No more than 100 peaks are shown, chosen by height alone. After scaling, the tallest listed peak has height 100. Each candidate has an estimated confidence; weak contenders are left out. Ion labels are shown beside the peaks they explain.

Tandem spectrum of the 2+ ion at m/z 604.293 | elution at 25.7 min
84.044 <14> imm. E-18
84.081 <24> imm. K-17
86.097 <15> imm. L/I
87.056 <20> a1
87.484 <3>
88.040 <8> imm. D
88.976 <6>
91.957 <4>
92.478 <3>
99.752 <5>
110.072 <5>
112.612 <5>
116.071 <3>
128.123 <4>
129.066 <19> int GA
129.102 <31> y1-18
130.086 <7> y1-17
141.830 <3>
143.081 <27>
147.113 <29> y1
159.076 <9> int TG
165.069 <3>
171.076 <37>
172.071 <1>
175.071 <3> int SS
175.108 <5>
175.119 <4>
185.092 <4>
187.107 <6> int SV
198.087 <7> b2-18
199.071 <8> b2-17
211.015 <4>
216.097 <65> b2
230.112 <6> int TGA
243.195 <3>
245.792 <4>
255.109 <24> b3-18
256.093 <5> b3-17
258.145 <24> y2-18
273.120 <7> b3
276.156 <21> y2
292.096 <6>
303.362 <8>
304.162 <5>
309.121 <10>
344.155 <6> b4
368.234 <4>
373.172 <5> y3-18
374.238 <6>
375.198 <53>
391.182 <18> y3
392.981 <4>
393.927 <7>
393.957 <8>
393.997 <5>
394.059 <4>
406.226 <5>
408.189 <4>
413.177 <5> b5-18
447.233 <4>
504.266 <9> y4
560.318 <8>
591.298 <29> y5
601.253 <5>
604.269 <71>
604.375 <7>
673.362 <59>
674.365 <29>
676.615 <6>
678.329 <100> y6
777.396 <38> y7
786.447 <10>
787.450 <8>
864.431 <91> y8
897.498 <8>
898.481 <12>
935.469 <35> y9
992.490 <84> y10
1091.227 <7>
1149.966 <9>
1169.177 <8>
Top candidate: NTGASVSSIDEK (confidence 99%)
PTMs: none
Molecular formula: C48H82N14O22
Monoisotopic mass: 1206.5728 Da
Matched intensity: 60%
Bonds covered: 10 of 11
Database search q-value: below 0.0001
Protein: E1 ubiquitin-activating enzyme (A0A3Q0KRK3)
Measured neutral mass: 1206.571 Da
Order not fixed by the main ion series: N1-T2

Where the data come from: Material from Schistosoma mansoni was analysed. The protein sample was treated with trypsin for digestion. Measurements were performed with Q Exactive HF as the instrument.